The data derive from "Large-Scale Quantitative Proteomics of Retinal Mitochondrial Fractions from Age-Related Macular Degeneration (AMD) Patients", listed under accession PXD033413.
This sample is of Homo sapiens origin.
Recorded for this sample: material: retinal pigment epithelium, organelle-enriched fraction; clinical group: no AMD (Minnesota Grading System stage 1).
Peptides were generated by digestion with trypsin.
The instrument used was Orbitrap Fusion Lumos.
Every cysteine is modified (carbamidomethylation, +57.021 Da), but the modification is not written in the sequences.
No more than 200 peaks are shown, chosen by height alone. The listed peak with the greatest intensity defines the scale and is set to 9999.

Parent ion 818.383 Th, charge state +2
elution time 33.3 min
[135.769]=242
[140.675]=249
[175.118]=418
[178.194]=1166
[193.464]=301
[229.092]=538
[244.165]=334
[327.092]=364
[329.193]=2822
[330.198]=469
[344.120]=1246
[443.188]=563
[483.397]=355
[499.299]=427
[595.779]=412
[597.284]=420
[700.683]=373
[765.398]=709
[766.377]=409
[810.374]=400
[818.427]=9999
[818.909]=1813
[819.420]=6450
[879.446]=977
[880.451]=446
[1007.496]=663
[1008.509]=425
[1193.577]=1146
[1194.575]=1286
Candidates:
1) NNDVWQNHEAVPGR (very strong, 99%)
Share of listed intensity explained: 35%; Backbone bonds with an ion: 9 of 13; Protein match: Golgi integral membrane protein 4 (GOLIM4, O00461); Position in protein: 285-298; Taxon: Homo sapiens; Measured neutral mass: 1634.751 Da
Assignments:
y1 175.118
y3 329.193
y5 499.299
y7 765.398
y8 879.446
y9 1007.496
y10 1193.577
y10^2+ 597.284
b2 229.092
b3 344.120
b4 443.188
b3-17 327.092
y3 isotope 330.198
y8 isotope 880.451
y10 isotope 1194.575